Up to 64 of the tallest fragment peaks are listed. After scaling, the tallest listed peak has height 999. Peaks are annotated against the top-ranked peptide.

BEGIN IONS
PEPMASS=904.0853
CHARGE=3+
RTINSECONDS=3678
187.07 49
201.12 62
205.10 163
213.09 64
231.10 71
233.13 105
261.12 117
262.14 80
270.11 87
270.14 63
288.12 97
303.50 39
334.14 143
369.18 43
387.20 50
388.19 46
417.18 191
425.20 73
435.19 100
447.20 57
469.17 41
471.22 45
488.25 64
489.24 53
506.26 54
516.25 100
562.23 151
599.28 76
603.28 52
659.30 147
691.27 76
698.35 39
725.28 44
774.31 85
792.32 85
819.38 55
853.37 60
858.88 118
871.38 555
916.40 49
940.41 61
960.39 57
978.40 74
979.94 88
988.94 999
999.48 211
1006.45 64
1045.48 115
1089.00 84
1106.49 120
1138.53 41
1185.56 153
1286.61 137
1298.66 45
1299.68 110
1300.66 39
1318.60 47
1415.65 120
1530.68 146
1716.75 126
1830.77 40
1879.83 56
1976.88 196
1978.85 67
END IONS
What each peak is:
988.94 y15++
871.38 y7
999.48 y8
1976.88 y15
417.18 b4-H2O
205.10 b2
1185.56 y9
562.23 PYWD internal
659.30 y5
1530.68 y12
334.14 b3
1286.61 y10
1716.75 y13
1415.65 y11
858.88 y13++
261.12 PY internal
1045.48 y16++
233.13 PY-CO internal
435.19 b4
516.25 b5-H2O
288.12 GET internal
979.94 y15-H2O++
270.11 GET-H2O internal
792.32 PYWDET internal
1089.00 y17++
262.14 y2
691.27 PYWDE internal
425.20 y3
231.10 ET internal
213.09 PD internal
201.12 TV internal
940.41 y14++
853.37 y7-H2O
447.20 PYW internal
1879.83 y14
603.28 b6-H2O
187.07 GE internal
725.28 PDSFYD internal
1138.53 y18++
Ranking:
* FGETVSIPYWDETWKPDSFYDK, 99%
Modified residues: none; Molecular formula: C129H172N26O39; Calculated mass: 2709.2275 Da; Stretches of unproven order: F1-G2, P16-D17, S18-F19, D21-K22

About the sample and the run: The specimen is from Drosophila melanogaster. Sample conditions: material: cultured cells; medium: Schneider's Drosophila medium; time: 48 h. Digested with trypsin. Fragment spectra were generated by HCD and measured on Q Exactive HF.